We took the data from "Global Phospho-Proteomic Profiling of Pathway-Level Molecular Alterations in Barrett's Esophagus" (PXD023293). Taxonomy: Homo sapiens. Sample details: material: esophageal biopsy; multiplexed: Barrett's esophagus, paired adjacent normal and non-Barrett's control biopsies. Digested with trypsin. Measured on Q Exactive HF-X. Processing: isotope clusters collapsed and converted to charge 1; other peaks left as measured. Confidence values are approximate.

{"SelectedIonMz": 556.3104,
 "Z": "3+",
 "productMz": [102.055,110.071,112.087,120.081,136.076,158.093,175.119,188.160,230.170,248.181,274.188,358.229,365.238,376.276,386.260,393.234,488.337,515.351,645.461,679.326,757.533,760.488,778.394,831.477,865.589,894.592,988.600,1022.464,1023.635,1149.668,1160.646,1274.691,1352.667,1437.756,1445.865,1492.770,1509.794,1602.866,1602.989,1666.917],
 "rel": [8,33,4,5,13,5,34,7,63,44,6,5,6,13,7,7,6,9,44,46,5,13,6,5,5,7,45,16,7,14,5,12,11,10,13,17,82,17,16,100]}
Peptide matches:
1. [TMT6plex]-YNGDVEDIK[TMT6plex]R, confident
Calculated mass: 1665.9092 Da; Matched intensity: 57%; Bond coverage: 7 of 9; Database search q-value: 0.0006; Protein's organism: Homo sapiens; Precursor neutral mass: 1665.909 Da; Stretches of unproven order: G3-D4, I8-K9
Interpreted peaks: parent = 1666.92; cleaved tag = 230.17; b4 = 679.33; y6 = 988.60; y3 = 645.46; y1 = 175.12; b7 = 1022.46; y4 = 760.49; imm. Y = 136.08; y9 = 1274.69; y2-NH3 = 515.35; imm. E = 102.06; b1 = 393.23; b5 = 778.39; a1 = 365.24; y1-NH3 = 158.09; y8 = 1160.65; imm. R-NH3 = 112.09